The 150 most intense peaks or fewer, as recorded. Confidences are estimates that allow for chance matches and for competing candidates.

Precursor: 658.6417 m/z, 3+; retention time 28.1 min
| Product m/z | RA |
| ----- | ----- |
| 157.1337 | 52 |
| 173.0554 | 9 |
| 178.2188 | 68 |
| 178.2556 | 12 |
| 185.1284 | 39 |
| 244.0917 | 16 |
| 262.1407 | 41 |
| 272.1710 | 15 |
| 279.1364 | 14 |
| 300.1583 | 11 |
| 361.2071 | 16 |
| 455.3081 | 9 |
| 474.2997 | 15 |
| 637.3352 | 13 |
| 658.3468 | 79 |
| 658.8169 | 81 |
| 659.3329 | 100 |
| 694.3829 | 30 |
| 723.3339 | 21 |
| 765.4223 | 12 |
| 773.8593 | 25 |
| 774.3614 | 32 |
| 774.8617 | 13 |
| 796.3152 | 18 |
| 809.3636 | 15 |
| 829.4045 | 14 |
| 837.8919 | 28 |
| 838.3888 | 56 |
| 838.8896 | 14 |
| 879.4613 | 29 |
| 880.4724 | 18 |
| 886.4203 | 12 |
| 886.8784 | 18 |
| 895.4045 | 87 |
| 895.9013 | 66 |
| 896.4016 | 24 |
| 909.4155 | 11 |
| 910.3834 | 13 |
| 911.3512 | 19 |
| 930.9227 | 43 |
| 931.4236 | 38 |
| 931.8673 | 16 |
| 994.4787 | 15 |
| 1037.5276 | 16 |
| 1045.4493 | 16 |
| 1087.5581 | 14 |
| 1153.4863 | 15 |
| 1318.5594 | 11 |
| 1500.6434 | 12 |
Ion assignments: 157.1337 (a2), 173.0554 (DG internal), 185.1284 (b2), 262.1407 (y2), 300.1583 (b3), 361.2071 (y3), 474.2997 (y4), 694.3829 (y6), 723.3339 (y15++), 765.4223 (y7), 773.8593 (y16++), 774.3614 (y16++ 13C), 774.8617 (y16++ 13C2), 809.3636 (y17++), 837.8919 (y18++), 838.3888 (y18++ 13C), 838.8896 (y18++ 13C2), 879.4613 (y9), 880.4724 (y9 13C), 886.8784 (y19-NH3++), 895.4045 (y19++), 895.9013 (y19++ 13C), 896.4016 (y19++ 13C2), 909.4155 (b10), 930.9227 (y20++), 931.4236 (y20++ 13C), 994.4787 (y10), 1500.6434 (b17)
Top hit: LADGATGTEAADGGAGYLVDK with a sodium ion in place of a proton (+21.982 Da); the site is not settled
Est. probability: 0.90
Observed mass: 1972.903 Da

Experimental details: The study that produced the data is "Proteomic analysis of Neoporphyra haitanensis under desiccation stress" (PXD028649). Sample species: Pyropia haitanensis. The sample: material: thalli; treatment: desiccation to 5% relative water content. The proteins underwent trypsin digestion. Tandem mass spectra were obtained on Orbitrap Fusion Lumos by means of HCD fragmentation.